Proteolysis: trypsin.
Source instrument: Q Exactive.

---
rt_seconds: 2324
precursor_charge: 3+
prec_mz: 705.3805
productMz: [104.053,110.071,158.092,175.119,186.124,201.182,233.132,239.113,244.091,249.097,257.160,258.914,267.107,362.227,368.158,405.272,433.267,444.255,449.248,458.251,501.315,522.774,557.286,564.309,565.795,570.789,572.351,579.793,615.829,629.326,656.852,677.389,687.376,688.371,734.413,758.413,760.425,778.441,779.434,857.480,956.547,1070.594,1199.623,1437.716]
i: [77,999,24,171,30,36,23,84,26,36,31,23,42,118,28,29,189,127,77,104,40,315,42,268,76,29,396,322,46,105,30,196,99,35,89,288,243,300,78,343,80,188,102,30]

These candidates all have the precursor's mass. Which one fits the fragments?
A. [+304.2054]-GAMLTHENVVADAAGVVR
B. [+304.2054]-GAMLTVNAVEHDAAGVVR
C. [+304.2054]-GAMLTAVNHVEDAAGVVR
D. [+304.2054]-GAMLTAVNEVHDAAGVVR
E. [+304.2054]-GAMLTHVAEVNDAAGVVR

A, sequence [+304.2054]-GAMLTHENVVADAAGVVR. Matched ions (b and y): 19 for A, 10 for B, 11 for C, 10 for D and 12 for E.

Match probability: 99%
Labelled peaks:
175.119 y1
501.315 y5
572.351 y6
687.376 y7
758.413 y8
857.480 y9
956.547 y10
1070.594 y11
1199.623 y12
1437.716 y14
362.227 b1
433.267 b2
564.309 b3
677.389 b4
778.441 b5
458.251 b6++
522.774 b7++
579.793 b8++
629.326 b9++
158.092 y1-NH3
257.160 y2-NH3
760.425 b5-H2O
449.248 b6-H2O++
570.789 b8-H2O++
405.272 a2
239.113 internal TH
244.091 internal EN
249.097 internal HE-H2O
267.107 internal HE
104.053 Imm-M
110.071 Imm-H